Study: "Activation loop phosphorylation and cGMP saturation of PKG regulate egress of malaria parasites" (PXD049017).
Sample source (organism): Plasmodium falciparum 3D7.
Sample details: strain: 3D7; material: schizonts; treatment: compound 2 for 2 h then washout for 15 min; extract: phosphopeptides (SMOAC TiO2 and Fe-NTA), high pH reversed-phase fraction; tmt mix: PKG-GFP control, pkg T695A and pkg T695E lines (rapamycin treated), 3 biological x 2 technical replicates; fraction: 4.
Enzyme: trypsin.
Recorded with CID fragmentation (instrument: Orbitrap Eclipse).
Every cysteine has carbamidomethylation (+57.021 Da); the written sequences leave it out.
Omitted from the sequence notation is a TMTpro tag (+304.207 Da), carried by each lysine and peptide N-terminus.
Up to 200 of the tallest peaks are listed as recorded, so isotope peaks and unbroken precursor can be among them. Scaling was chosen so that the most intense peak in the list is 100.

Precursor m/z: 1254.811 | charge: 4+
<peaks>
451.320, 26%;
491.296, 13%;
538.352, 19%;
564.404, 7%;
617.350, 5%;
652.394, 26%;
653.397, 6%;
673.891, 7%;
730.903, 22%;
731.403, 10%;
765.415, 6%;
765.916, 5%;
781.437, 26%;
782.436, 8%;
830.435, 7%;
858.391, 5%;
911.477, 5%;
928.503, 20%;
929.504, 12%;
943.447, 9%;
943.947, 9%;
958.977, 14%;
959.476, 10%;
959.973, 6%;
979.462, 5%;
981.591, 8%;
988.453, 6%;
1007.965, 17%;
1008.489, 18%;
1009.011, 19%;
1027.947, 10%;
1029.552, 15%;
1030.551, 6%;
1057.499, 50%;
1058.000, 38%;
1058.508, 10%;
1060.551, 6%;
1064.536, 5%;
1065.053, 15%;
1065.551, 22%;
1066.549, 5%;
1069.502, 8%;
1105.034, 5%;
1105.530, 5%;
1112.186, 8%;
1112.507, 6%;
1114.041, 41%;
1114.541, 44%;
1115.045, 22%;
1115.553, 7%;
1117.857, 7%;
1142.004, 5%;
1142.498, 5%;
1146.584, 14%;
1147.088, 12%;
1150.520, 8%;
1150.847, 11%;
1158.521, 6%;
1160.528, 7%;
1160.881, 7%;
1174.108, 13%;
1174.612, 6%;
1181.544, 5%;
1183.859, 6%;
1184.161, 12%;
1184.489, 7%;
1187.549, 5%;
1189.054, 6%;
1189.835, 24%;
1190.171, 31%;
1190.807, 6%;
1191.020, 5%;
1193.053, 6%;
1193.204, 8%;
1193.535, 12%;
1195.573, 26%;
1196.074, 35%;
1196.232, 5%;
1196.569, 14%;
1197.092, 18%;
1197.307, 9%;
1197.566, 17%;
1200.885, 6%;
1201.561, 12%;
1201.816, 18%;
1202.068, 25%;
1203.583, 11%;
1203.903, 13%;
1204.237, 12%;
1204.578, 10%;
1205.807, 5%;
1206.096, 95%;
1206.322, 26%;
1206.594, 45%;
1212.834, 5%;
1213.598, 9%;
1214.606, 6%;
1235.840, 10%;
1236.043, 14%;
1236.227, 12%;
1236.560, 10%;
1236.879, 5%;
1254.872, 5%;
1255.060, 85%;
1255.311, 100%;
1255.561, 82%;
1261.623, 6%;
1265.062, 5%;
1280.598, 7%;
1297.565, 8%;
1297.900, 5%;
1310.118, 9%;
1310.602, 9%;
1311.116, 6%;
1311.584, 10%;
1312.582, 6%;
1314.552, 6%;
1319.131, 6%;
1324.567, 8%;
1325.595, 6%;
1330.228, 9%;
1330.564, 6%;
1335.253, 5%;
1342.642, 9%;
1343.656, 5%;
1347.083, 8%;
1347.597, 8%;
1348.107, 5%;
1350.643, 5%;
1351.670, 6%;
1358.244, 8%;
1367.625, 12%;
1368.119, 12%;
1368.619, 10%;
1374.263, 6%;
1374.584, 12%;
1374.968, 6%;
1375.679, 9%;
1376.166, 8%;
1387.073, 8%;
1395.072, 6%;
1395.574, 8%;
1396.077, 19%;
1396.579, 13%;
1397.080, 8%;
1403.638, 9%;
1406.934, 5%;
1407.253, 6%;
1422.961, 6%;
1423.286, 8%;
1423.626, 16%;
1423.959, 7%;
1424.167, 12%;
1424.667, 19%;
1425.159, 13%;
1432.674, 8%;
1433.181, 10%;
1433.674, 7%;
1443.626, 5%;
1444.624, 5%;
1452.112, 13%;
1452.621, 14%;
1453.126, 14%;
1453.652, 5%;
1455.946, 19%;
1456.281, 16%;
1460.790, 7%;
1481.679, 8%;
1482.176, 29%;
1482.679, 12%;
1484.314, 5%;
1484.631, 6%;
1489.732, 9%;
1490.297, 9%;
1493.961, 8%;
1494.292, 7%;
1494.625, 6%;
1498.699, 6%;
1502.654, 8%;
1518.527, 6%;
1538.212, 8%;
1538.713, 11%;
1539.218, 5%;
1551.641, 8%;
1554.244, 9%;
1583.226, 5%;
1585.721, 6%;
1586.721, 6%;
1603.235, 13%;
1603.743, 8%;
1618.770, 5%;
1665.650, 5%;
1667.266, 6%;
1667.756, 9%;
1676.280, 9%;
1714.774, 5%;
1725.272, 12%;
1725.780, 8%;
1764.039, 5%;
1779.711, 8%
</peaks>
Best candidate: KEDNHIDS[+79.9663]EEEVLYNDDIDLEEDQES[+79.9663]DTFENSK (confidence 98%)
Elemental formula: C187[13C]21H320N44[15N]6O88P2; Calculated monoisotopic mass: 5015.2104 Da; Explained intensity: 39%; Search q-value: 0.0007; Protein's organism: Plasmodium falciparum; Neutral mass: 5015.215 Da
Peak identities: y1 at 451.320, b3++ at 491.296, y2 at 538.352, y3 at 652.394, y3 isotope at 653.397, b7++ at 730.903, b7++ isotope at 731.403, b8-H3PO4++ at 765.415, b8-H3PO4++ isotope at 765.916, y4 at 781.437, y4 isotope at 782.436, y5-NH3 at 911.477, y5 at 928.503, y5 isotope at 929.504, b10++ at 943.447, b10++ isotope at 943.947, b11-H3PO4++ at 958.977, b11-H3PO4++ isotope at 959.476, b11-H3PO4++ 2nd isotope at 959.973, b3 at 981.591, b11++ at 1007.965, y14++ at 1027.947, y6 at 1029.552, y6 isotope at 1030.551, b12++ at 1057.499, b12++ isotope at 1058.000, b12++ 2nd isotope at 1058.508, b13-H3PO4++ at 1065.053, b13-H3PO4++ isotope at 1065.551, b13-H2O++ at 1105.034, b13-H2O++ isotope at 1105.530, b13++ at 1114.041, b13++ isotope at 1114.541, b13++ 2nd isotope at 1115.045, b13++ 3rd isotope at 1115.553, y16++ at 1142.004, y16++ isotope at 1142.498, b14-H3PO4++ at 1146.584, b14-H3PO4++ isotope at 1147.088, y17-H3PO4++ at 1150.520, b14++ at 1195.573, b14++ isotope at 1196.074, b14++ 2nd isotope at 1196.569, y8-H3PO4 at 1213.598, y8-H3PO4 isotope at 1214.606, y19-H3PO4++ at 1265.062, b16++ at 1310.118, y8 at 1311.584, y8 isotope at 1312.582, y9-H3PO4 at 1342.642, y9-H3PO4 isotope at 1343.656, b17++ at 1367.625, b17++ isotope at 1368.119, b17++ 2nd isotope at 1368.619, y20-NH3++ at 1387.073, b18++ at 1424.167, b18++ isotope at 1424.667, b18++ 2nd isotope at 1425.159, y21++ at 1452.112, y21++ isotope at 1452.621, y21++ 2nd isotope at 1453.126, b7 at 1460.790, b19++ at 1481.679, b20++ at 1538.212, b20++ isotope at 1538.713, b20++ 2nd isotope at 1539.218, y10-NH3 at 1551.641, y11-H3PO4 at 1585.721, y11-H3PO4 isotope at 1586.721, b22++ at 1667.266, b22++ isotope at 1667.756, y12-H3PO4 at 1714.774